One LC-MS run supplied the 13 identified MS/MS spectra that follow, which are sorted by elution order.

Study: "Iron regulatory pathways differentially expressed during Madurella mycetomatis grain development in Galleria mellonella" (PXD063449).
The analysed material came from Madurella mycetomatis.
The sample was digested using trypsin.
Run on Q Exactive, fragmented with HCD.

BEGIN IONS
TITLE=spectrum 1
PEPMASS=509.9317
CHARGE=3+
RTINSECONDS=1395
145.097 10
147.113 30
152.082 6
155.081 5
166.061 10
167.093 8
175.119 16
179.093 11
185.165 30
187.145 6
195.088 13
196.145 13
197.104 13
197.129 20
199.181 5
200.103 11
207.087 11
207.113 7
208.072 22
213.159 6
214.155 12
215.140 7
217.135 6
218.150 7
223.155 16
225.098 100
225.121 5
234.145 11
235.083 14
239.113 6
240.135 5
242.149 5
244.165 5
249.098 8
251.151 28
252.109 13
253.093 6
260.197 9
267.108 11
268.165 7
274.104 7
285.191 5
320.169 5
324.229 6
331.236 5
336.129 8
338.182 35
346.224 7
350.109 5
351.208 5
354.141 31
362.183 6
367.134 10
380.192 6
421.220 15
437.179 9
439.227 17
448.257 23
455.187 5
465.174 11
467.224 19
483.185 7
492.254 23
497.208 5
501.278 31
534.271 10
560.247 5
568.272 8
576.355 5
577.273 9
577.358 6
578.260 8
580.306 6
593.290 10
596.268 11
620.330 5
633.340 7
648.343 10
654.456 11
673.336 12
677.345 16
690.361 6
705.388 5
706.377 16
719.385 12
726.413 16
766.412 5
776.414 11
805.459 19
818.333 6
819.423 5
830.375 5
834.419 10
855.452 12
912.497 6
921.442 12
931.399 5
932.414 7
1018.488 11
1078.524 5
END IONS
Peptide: SHITAYESEHLLK, probability 0.99
Peak labels: 225.098 -> b2, 338.182 -> b3, 354.141 -> internal-SEH, 147.113 -> y1, 492.254 -> b5-18, 467.224 -> internal-SEHL, 439.227 -> b4, 726.413 -> y6, 421.220 -> b4-18, 197.104 -> a2, 855.452 -> y7, 673.336 -> b6, 207.087 -> b2-18, 260.197 -> y2, 336.129 -> internal-SEH-18, 578.260 -> b10^2, 483.185 -> internal-ESEH, 187.145 -> y3^2, 362.183 -> internal-EHL-18, 380.192 -> internal-EHL, 320.169 -> b3-18

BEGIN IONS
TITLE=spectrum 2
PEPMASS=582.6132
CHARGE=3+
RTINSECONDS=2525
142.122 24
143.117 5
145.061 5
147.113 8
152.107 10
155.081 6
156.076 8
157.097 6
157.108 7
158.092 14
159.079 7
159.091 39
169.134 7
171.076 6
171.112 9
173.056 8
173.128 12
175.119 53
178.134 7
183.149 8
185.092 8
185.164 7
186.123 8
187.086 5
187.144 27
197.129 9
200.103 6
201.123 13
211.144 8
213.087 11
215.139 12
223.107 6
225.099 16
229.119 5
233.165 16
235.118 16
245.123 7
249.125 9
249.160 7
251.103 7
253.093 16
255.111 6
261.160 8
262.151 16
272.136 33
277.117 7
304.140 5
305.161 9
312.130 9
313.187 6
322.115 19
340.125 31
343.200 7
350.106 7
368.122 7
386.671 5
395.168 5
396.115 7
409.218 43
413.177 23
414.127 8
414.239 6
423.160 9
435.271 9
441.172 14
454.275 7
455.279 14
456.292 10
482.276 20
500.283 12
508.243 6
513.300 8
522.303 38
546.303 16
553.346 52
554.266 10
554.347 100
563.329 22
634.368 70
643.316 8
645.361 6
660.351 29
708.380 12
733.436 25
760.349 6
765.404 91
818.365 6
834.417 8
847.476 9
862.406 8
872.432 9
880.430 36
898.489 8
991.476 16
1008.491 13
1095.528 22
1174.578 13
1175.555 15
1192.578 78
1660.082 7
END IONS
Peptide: LTSDHPSQN[Deamidated]GWLFSR, probability 0.99
Peak labels: 765.404 -> y6, 1192.578 -> y10, 175.119 -> y1, 409.218 -> y3, 159.091 -> immonium W, 522.303 -> y4, 880.430 -> y7, 340.125 -> internal-SDH, 187.144 -> a2, 1095.528 -> y9, 322.115 -> internal-SDH-18, 262.151 -> y2, 1175.555 -> y10-17, 441.172 -> internal-TSDH, 158.092 -> y1-17, 1008.491 -> y8, 215.139 -> b2, 708.380 -> y5, 197.129 -> b2-18, 245.123 -> y2-17, 157.108 -> y1-18

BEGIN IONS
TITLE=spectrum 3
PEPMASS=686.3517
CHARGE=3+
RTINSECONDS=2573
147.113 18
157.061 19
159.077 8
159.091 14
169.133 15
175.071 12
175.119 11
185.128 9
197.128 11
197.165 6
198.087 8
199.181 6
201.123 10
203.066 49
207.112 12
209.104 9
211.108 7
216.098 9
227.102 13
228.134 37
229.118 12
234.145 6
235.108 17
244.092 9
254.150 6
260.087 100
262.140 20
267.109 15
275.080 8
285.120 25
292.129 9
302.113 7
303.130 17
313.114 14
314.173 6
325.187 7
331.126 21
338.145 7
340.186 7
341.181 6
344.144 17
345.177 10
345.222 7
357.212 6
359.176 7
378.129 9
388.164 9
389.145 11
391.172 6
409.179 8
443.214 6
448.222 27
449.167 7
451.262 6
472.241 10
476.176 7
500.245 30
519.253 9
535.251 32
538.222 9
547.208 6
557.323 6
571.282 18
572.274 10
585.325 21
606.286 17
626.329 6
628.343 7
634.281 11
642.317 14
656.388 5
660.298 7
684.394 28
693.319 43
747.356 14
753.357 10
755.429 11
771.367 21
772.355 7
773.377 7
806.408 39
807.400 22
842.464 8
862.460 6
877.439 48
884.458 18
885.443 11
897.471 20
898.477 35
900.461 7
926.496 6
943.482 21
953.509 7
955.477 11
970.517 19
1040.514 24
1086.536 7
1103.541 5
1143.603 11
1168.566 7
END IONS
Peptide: KIDDLVASQMALEAAHESK at M+1, probability 0.99
Peak labels: 535.251 -> y10-17^2, 500.245 -> y4, 684.394 -> b6, 771.367 -> y7, 585.325 -> b5, 970.517 -> b9, 571.282 -> y5, 884.458 -> y8, 147.113 -> y1, 344.144 -> internal-IDD, 642.317 -> y6, 955.477 -> y9, 755.429 -> b7, 345.177 -> y3-18, 472.241 -> b4, 753.357 -> y7-18, 842.464 -> b8, 340.186 -> b3-17, 1086.536 -> y10, 338.145 -> internal-AHE, 953.509 -> b9-17, 234.145 -> y2, 357.212 -> b3, 314.173 -> internal-ALE, 443.214 -> internal-DDLV

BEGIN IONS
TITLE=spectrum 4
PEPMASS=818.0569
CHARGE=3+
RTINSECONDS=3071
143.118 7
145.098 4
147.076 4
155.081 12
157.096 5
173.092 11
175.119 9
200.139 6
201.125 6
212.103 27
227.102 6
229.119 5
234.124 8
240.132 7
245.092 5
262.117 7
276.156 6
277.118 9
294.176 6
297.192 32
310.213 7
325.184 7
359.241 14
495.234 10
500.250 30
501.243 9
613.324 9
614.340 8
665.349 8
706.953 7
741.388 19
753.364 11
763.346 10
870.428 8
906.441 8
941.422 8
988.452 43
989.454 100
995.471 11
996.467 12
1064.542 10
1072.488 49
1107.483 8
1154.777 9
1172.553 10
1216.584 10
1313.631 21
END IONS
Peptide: RVEDLQESDVGTQC[Carbamidomethyl]GLFEIEK, probability 0.90
Peak labels: 1072.488 -> b9, 500.250 -> b4, 741.388 -> b6, 996.467 -> y8 M+1, 995.471 -> y8, 613.324 -> b5, 665.349 -> y5, 870.428 -> b7, 276.156 -> y2

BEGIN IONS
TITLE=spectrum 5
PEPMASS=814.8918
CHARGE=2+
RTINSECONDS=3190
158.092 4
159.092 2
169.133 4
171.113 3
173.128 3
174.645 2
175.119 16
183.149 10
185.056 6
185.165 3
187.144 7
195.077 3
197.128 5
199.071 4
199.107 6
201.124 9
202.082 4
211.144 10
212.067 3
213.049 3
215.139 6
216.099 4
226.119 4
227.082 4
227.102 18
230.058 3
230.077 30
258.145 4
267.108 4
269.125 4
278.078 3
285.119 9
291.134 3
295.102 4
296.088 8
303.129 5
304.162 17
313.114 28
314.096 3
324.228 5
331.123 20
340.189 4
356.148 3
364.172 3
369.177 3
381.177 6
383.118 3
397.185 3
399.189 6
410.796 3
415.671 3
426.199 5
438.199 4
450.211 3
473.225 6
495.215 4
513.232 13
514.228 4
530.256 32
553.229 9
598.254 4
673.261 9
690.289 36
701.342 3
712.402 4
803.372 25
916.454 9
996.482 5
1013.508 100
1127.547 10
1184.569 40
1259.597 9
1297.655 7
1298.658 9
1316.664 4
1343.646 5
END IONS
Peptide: DNTLGNPLLC[Carbamidomethyl]PEER at M+1, probability 0.99
Peak labels: 1013.508 -> y8, 1184.569 -> y10, 690.289 -> y5, 530.256 -> y4, 230.077 -> b2, 313.114 -> b3-18, 803.372 -> y6, 331.123 -> b3, 227.102 -> internal-PE, 304.162 -> y2, 175.119 -> y1, 513.232 -> y4-17, 183.149 -> internal-PL-28, 211.144 -> internal-PL, 1127.547 -> y9, 673.261 -> y5-17, 916.454 -> y7, 1298.658 -> y11 M+1, 1297.655 -> y11, 187.144 -> internal-TL-28, 199.107 -> internal-PE-28, 215.139 -> internal-TL, 197.128 -> internal-TL-18, 324.228 -> internal-PLL, 303.129 -> a3, 426.199 -> b4-18, 996.482 -> y8-17, 158.092 -> y1-17, 202.082 -> a2, 216.099 -> internal-NT, 269.125 -> internal-GNP, 356.148 -> internal-PEE, 314.096 -> b3-17, 213.049 -> b2-17, 212.067 -> b2-18, 171.113 -> internal-LG

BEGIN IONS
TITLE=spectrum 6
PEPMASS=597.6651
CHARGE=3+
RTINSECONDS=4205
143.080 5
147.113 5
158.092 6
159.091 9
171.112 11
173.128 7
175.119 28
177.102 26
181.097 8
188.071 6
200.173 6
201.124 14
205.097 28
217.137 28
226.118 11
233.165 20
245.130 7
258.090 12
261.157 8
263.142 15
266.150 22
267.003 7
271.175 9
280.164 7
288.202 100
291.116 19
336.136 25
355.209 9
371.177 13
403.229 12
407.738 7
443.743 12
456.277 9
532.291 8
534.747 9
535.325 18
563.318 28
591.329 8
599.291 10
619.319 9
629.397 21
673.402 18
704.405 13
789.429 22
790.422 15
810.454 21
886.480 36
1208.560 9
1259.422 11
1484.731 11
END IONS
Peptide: AAPPAPTVLSPC[Carbamidomethyl]LIDLR, probability 0.90
Peak labels: 288.202 -> y2, 886.480 -> y7, 175.119 -> y1, 563.318 -> internal-PPAPTV, 789.429 -> y6, 266.150 -> internal-APP, 629.397 -> y5, 371.177 -> internal-PC[Carbamidomethyl]L, 443.743 -> y7^2, 403.229 -> y3, 271.175 -> y2-17, 158.092 -> y1-17, 143.080 -> b2

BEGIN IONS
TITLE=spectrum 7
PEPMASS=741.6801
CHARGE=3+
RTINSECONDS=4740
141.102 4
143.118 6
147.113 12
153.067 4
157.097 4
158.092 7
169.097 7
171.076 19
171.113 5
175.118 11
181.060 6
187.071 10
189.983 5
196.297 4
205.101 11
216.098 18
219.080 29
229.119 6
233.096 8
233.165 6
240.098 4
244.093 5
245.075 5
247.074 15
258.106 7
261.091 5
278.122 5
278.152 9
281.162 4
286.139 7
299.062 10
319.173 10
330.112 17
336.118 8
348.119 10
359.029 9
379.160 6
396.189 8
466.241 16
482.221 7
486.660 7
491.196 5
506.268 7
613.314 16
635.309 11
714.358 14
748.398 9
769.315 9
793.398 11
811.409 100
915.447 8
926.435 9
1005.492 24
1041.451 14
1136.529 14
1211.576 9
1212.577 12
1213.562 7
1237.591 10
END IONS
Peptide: SQADGYFIQGIDDPTFFSGR at M+2, probability 0.99
Peak labels: 811.409 -> y7, 216.098 -> b2, 466.241 -> y4, 613.314 -> y5, 1136.529 -> y10-18, 714.358 -> y6, 1212.577 -> y11 M+1, 793.398 -> y7-18, 175.118 -> y1, 319.173 -> y3, 1211.576 -> y11, 926.435 -> y8, 769.315 -> b7, 396.189 -> internal-TFF, 336.118 -> internal-DGY, 158.092 -> y1-17, 286.139 -> internal-GID, 244.093 -> internal-ADG

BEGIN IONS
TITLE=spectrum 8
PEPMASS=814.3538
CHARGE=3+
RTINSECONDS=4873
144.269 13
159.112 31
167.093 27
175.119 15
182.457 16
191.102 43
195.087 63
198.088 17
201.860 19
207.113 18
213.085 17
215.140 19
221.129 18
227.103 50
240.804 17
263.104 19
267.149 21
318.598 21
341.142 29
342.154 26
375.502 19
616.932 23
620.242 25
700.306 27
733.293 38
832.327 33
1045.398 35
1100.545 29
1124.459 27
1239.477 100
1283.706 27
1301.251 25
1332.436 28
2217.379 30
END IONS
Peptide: GHFYGHYDFDPENTLYFFTA, probability 0.90
Peak labels: 1239.477 -> b10, 195.087 -> b2, 227.103 -> internal-PE, 191.102 -> y2, 733.293 -> b12^2, 832.327 -> b14-17^2, 1124.459 -> b9, 167.093 -> a2, 342.154 -> b3, 620.242 -> b10^2, 263.104 -> internal-DF, 215.140 -> internal-TL, 213.085 -> internal-DP

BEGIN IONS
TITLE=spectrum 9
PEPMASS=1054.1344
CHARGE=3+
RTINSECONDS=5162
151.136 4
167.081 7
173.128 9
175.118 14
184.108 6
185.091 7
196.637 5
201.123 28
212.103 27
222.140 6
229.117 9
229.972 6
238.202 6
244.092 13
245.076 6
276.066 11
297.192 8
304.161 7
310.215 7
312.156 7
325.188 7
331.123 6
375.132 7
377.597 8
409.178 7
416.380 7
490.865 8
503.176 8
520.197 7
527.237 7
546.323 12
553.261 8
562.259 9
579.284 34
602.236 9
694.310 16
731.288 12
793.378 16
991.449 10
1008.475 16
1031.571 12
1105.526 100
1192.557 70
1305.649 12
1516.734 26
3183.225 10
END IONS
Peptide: DLSGDAGDVYEFVC[Carbamidomethyl]DPNISPSQVDQFER at M+1, probability 0.90
Peak labels: 1105.526 -> y9, 1192.557 -> y10, 579.284 -> y4, 201.123 -> a2, 212.103 -> internal-PN, 1516.734 -> y13, 694.310 -> y5, 1008.475 -> y8, 793.378 -> y6, 175.118 -> y1, 244.092 -> internal-DQ, 731.288 -> b8, 1305.649 -> y11, 276.066 -> internal-C[Carbamidomethyl]D, 991.449 -> y8-17, 229.117 -> b2, 562.259 -> y4-17, 553.261 -> y9^2, 325.188 -> internal-PNI, 375.132 -> internal-VC[Carbamidomethyl]D, 304.161 -> y2, 167.081 -> internal-SP-18, 185.091 -> internal-SP, 331.123 -> internal-SGDA, 184.108 -> internal-PN-28

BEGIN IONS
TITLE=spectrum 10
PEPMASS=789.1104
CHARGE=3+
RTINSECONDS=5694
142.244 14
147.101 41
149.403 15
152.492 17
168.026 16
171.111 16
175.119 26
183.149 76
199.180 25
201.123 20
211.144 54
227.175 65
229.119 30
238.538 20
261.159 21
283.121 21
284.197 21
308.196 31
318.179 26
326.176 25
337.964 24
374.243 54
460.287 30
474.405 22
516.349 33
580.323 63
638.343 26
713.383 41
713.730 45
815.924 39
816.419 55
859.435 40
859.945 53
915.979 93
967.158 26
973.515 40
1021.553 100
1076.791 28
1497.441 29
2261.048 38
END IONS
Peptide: IIPPILSGLADDVESIRDTALR at M+1, probability 0.90
Peak labels: 915.979 -> y17^2, 227.175 -> b2, 580.323 -> y10^2, 816.419 -> y15^2 M+1, 713.383 -> y20^3, 859.435 -> y16^2, 815.924 -> y15^2, 516.349 -> b5-18, 308.196 -> internal-IPP, 460.287 -> y4, 175.119 -> y1, 199.180 -> a2

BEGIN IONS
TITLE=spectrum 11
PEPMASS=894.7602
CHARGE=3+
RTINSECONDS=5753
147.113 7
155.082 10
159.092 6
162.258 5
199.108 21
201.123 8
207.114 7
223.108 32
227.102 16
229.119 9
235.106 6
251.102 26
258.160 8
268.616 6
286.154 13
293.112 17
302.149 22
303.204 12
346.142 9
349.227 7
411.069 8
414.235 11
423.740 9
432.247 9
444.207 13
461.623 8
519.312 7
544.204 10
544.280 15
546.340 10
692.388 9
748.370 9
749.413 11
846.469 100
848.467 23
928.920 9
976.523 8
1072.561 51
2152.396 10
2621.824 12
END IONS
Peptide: SYYELGASDIEFSFPEPGFLEGVK at M+1, probability 0.90
Peak labels: 846.469 -> y8, 1072.561 -> y10, 223.108 -> a2, 251.102 -> b2, 302.149 -> internal-PGF, 199.108 -> internal-PE-28, 293.112 -> internal-YE, 227.102 -> internal-PE, 303.204 -> y3, 414.235 -> y4-18, 749.413 -> y7, 155.082 -> internal-PG, 229.119 -> internal-DI, 423.740 -> y8^2, 432.247 -> y4, 692.388 -> y6, 201.123 -> internal-DI-28, 147.113 -> y1, 207.114 -> internal-FS-28, 235.106 -> internal-FS

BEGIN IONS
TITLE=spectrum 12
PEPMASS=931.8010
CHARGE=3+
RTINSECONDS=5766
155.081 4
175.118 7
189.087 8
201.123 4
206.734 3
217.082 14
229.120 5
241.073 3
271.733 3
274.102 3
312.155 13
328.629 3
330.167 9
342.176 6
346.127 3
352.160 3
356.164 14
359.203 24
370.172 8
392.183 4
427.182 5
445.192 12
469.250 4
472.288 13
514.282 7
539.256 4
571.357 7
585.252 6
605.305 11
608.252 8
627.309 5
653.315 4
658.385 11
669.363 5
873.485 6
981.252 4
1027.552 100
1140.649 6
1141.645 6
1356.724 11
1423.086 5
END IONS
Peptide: DTLDYLSLEDSALSELPGSQSVLPSR at M+1, probability 0.99
Peak labels: 1027.552 -> y10, 359.203 -> y3, 217.082 -> b2, 312.155 -> b3-18, 472.288 -> y4, 445.192 -> b4, 658.385 -> y6, 1356.724 -> y13, 330.167 -> b3, 370.172 -> internal-PGSQ, 189.087 -> a2, 608.252 -> b5, 175.118 -> y1, 571.357 -> y5, 514.282 -> y10^2, 1141.645 -> y11 M+1, 1140.649 -> y11, 873.485 -> y8, 342.176 -> y3-17, 229.120 -> internal-LD, 427.182 -> b4-18, 392.183 -> internal-LDY, 155.081 -> internal-PG, 201.123 -> internal-LS, 274.102 -> internal-DSA

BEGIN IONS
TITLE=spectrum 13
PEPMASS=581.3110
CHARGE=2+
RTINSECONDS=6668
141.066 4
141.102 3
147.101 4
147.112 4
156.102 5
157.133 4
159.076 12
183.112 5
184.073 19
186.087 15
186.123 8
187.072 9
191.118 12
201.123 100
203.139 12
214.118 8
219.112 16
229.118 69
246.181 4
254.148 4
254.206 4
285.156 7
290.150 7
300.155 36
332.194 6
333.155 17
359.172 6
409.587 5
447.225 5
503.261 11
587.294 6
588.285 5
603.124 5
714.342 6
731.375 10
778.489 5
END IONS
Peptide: DLAFANVLDAL, probability 0.99
Peak labels: 201.123 -> a2, 229.118 -> b2, 300.155 -> b3, 333.155 -> internal-FAN, 219.112 -> internal-AF, 186.087 -> internal-AN, 159.076 -> internal-DA-28, 203.139 -> y2, 191.118 -> internal-AF-28, 731.375 -> b7, 187.072 -> internal-DA, 186.123 -> internal-NV-28, 214.118 -> internal-NV, 290.150 -> internal-AFA, 285.156 -> internal-ANV, 714.342 -> b7-17, 447.225 -> b4